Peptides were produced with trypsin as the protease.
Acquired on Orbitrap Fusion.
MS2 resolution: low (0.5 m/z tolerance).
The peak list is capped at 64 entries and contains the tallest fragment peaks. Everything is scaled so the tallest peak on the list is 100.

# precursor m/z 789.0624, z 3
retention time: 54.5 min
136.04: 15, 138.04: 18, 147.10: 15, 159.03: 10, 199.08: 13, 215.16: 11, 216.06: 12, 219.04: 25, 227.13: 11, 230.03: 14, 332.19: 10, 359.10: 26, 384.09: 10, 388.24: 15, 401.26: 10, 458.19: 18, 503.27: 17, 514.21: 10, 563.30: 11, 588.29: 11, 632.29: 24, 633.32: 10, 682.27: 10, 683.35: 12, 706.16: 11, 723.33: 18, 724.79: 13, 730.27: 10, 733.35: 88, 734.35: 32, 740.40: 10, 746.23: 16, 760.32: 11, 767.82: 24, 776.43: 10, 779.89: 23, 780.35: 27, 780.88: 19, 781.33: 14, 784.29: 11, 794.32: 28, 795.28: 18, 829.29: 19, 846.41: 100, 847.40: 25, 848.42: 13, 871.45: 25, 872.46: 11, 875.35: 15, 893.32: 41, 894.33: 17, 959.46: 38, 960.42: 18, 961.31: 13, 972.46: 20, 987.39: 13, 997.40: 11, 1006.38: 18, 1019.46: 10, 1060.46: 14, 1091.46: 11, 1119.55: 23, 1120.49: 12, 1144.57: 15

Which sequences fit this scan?
AM[+15.9949]LEDM[+15.9949]AVLTNGQLITEDAGLK (near certain)

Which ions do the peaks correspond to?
{"147.10": "y1", "159.03": "y3^2", "388.24": "y4", "503.27": "y5", "632.29": "y6", "733.35": "y7", "846.41": "y8", "959.46": "y9", "1144.57": "y11", "219.04": "b2", "332.19": "b3", "723.33": "b6", "794.32": "b7", "893.32": "b8", "1006.38": "b9", "760.32": "b14^2", "875.35": "b8-18", "633.32": "y6 13C", "734.35": "y7 13C", "795.28": "b7 13C", "847.40": "y8 13C", "894.33": "b8 13C", "960.42": "y9 13C"}

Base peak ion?
It is y8 at m/z 846.41: the last 8 residues (ITEDAGLK), charge 1+.

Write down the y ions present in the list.
y1, y3, y4, y5, y6, y7, y8, y9 and y11.

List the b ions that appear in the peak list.
b2, b3, b6, b7, b8, b9 and b14.